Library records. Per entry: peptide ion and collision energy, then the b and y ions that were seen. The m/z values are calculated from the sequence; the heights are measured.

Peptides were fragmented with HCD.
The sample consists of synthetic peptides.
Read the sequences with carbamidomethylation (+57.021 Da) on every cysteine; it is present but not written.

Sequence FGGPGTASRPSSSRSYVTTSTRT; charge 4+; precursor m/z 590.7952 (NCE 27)
205.0972	154	b2
262.1186	75	b3
416.1928	8	b5
416.2090	8	b9++
510.5900	5	y14+++
565.2940	6	y5
591.6344	48	y16+++
615.3134	122	y17+++
648.9960	96	y18+++
666.3417	4	y6
668.0031	284	y19+++
700.3541	321	y20+++
719.3612	574	y21+++
738.3683	999	y22+++
765.3813	24	y14++

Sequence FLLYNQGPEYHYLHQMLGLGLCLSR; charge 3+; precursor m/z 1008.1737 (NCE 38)
175.1190	299	y1
261.1598	999	b2
374.2438	128	b3
535.2657	66	y4
705.3712	208	y6
818.4553	121	y7
875.4767	400	y8
988.5608	237	y9
1119.6013	283	y10
1122.5563	139	y19++
1247.6599	301	y11
1384.7188	418	y12
1497.8029	192	y13
1660.8662	176	y14

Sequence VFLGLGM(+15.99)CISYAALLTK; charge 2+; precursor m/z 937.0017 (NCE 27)
147.1128	98	y1
247.1441	924	b2
248.1605	365	y2
360.2282	163	b3
361.2445	464	y3
417.2496	462	b4
474.3286	225	y4
530.3337	192	b5
545.3657	244	y5
570.3101	23	y10++
587.3552	67	b6
616.4028	237	y6
643.8278	77	y11++
672.3385	74	y12++
728.8806	163	y13++
734.3906	101	b7
757.3913	366	y14++
779.4662	181	y7
813.9333	999	y15++
866.4982	738	y8
887.4675	124	y16++
894.4212	78	b8
979.5823	249	y9
1007.5052	71	b9
1094.5374	28	b10
1139.6129	488	y10
1286.6483	234	y11
1328.6377	35	b12
1343.6698	975	y12
1399.6748	66	b13
1456.7538	158	y13
1513.7753	397	y14
1626.8594	77	y15

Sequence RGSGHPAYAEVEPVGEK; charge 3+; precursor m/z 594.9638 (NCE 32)
147.1128	75	y1
248.1248	165	b5++
265.1526	4	y5++
276.1554	19	y2
296.6512	184	b6++
301.1619	5	b3
332.1697	649	b7++
333.1768	193	y3
358.1833	73	b4
413.7014	226	b8++
432.2453	20	y4
449.2199	161	b9++
495.2422	999	b5
513.7412	236	b10++
529.2980	422	y5
560.7797	5	y10++
563.2755	86	b11++
627.7968	105	b12++
644.8246	94	y12++
658.3406	91	y6
663.3322	55	b7
676.3231	26	b13++
725.8573	5	b14++
754.3680	4	b15++
757.4091	109	y7
826.3954	19	b8
886.4517	121	y8
897.4326	20	b9
957.4888	178	y9
1026.4752	28	b10
1120.5521	188	y10
1125.5436	9	b11
1191.5892	47	y11
1254.5862	25	b12
1288.6420	17	y12

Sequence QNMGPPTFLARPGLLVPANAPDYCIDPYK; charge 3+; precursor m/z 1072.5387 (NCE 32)
147.1128	43	y1
243.1088	999	b2
374.1493	384	b3
431.1707	219	b4
528.2235	80	b5
726.3239	55	b7
873.3923	146	b8
953.4744	38	y17++
986.4764	150	b9
1057.5135	440	b10
1080.0514	191	y19++
1213.6146	72	b11
1344.6963	76	y24++
1393.2228	85	y25++
1421.7335	94	y26++

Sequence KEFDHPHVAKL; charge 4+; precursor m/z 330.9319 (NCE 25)
132.1019	212	y1
215.6548	334	y4++
258.1448	46	b2
260.1969	347	y2
267.8292	255	y7+++
284.1843	177	y5++
297.8084	65	b7+++
331.2340	788	y3
332.7107	999	y6++
354.5103	64	b9+++
355.1943	98	y9+++
398.2085	186	y10+++
401.2401	132	y7++
430.3024	311	y4
446.2090	192	b7++
458.7536	163	y8++
520.2402	133	b4
531.2618	453	b9++
567.3613	159	y5
657.2991	137	b5
664.4141	164	y6

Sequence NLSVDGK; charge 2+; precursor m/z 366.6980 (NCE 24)
147.1128	50	y1
204.1343	409	y2
228.1343	186	b2
309.6765	51	y6++
315.1663	41	b3
319.1612	228	y3
418.2296	144	y4
505.2617	999	y5
618.3457	81	y6

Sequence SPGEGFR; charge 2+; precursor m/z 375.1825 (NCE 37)
175.1190	415	y1
185.0921	95	b2
242.1135	30	b3
322.1874	24	y2
331.6665	99	y6++
379.2088	315	y3
508.2514	152	y4
565.2729	999	y5
575.2460	9	b6
662.3256	47	y6

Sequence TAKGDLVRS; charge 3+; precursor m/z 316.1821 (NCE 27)
106.0499	63	y1
173.0921	53	b2
237.1214	53	b5++
262.1510	293	y2
361.2194	634	y3
387.7271	274	y7++
423.2456	278	y8++
473.2354	138	b5
474.3035	236	y4
586.3195	45	b6
589.3304	70	y5
646.3519	999	y6

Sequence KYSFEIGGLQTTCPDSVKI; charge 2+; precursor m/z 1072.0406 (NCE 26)
260.1969	718	y2
292.1656	184	b2
359.2653	116	y3
379.1976	94	b3
446.2973	413	y4
526.2660	99	b4
655.3086	537	b5
658.3770	764	y6
768.3926	999	b6
818.4077	383	y7
825.4141	276	b7
882.4356	174	b8
892.9116	89	b16++
919.4553	299	y8
942.4459	112	b17++
995.5197	426	b9
1006.4933	272	b18++
1007.9932	187	y18++
1020.5031	347	y9
1123.5782	250	b10
1148.5616	201	y10
1261.6456	100	y11
1375.6886	762	y13
1485.7042	181	b13
1488.7727	161	y14

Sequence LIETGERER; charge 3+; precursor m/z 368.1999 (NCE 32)
175.1190	247	y1
227.1754	48	b2
230.6350	144	y3++
295.1562	12	y4++
304.1616	86	y2
323.6670	76	y5++
356.2180	1	b3
374.1908	574	y6++
438.7121	999	y7++
460.2627	19	y3
464.7404	2	b8++
495.2542	602	y8++
589.3052	4	y4
646.3267	26	y5
747.3744	28	y6
876.4170	14	y7

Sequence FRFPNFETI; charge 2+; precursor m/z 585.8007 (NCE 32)
132.1019	421	y1
233.1496	728	y2
304.1768	163	b2
331.6741	46	b5++
405.2083	66	b6++
451.2452	107	b3
469.7296	45	b7++
520.2534	51	b8++
662.3409	697	b5
809.4093	466	b6
938.4519	999	b7
1039.4996	197	b8

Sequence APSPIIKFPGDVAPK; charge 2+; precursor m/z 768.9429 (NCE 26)
147.1128	61	y1
169.0972	99	b2
244.1656	999	y2
256.1292	82	b3
315.2027	169	y3
353.1819	30	b4
414.2711	357	y4
466.2660	138	b5
479.7715	7	y9++
529.2980	8	y5
536.3135	27	y10++
562.3110	22	b11++
579.3501	217	b6
586.3195	16	y6
592.8555	16	y11++
611.8452	29	b12++
641.3819	976	y12++
647.3637	62	b13++
683.3723	278	y7
684.8979	372	y13++
695.8901	13	b14++
707.4450	121	b7
733.4243	234	y14++
830.4407	312	y8
854.5134	140	b8
958.5356	252	y9
1071.6198	154	y10
1123.6146	177	b11
1184.7037	33	y11
1222.6830	78	b12
1281.7566	73	y12
1293.7201	367	b13
1368.7886	105	y13